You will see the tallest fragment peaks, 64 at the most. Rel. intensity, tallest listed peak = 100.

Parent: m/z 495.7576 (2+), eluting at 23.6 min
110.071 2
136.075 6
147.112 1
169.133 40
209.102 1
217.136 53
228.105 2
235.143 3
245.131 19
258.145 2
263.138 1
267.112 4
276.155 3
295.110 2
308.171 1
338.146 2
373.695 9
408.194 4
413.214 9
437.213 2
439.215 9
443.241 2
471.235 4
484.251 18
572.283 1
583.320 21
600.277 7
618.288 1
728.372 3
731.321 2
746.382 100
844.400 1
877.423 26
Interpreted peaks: y1+ +K = 147.11, y2+ +E = 276.16, y3+ +H = 413.21, y4+ +A = 484.25, y5+ +V = 583.32, y6+ +Y = 746.38, y6++ = 373.70, y7+ +M = 877.42, y7++ = 439.22, b2+ +LM = 245.13, b3+ +Y = 408.19, b7+ = 844.40, y2-H2O+ = 258.15, y6-H2O+ = 728.37, a2+ = 217.14, int AH = 209.10, int YV-CO = 235.14, int YV = 263.14, int MY = 295.11, int VAH = 308.17, int AHE = 338.15, int VAHE = 437.21, int YVAH = 471.24, H immonium = 110.07, Y immonium = 136.08
Interpretation: LMYVAHEK [almost certain, 99%]
Mods: none
Elemental formula: C45H71N11O12S
Monoisotopic mass: 989.5004 Da
Bonds covered: 7 of 7
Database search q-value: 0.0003
Observed mass: 989.501 Da

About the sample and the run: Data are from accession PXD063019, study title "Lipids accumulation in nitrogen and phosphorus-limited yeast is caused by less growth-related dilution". Organisms in this study: Yarrowia lipolytica and Rhodotorula toruloides. Protease for the digest: trypsin. Fragmentation used: HCD.